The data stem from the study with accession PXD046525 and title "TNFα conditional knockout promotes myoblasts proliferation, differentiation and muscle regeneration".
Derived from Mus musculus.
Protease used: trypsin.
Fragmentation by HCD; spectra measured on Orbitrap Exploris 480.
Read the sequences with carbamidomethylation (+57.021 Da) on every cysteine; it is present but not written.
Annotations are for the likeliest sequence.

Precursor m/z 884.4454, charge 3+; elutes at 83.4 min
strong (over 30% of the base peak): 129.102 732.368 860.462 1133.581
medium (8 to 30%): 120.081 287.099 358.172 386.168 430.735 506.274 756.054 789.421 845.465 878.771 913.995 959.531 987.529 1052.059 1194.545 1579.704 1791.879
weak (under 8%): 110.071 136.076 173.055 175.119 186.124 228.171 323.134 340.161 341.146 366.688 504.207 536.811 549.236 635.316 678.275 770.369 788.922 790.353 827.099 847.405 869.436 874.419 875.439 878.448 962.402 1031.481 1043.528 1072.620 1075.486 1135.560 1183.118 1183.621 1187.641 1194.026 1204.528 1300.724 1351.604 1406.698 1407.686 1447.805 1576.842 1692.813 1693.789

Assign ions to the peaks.
y1	175.119
y4	506.274
y5	635.316
y6	732.368
y6^2+	366.688
y7	860.462
y7^2+	430.735
y8	959.531
y9	1072.620
y9^2+	536.811
y10	1187.641
y11	1300.724
y12	1447.805
y13	1576.842
y13^2+	788.922
y14^2+	845.465
y15^2+	913.995
y16^2+	987.529
y17^2+	1052.059
y18^2+	1133.581
y19^2+	1183.118
y20^3+	827.099
b2	173.055
b3	287.099
b4	386.168
b5	549.236
b6	678.275
b8	962.402
b9	1075.486
b10	1204.528
b11	1351.604
b13	1579.704
b13^2+	790.353
b15	1791.879
y6-NH3^2+	358.172
y17-NH3^2+	1043.528
precursor-H2O^3+	878.448
precursor-NH3^3+	878.771
int VK	228.171
Imm-H	110.071
Imm-F	120.081
Imm-Y	136.076
y13^2+ iso1	789.421
y19^2+ iso1	1183.621

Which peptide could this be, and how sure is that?
GDNVYEFHLEFLDLVKPEPAYR
Match confidence: high
Not ruled out: none close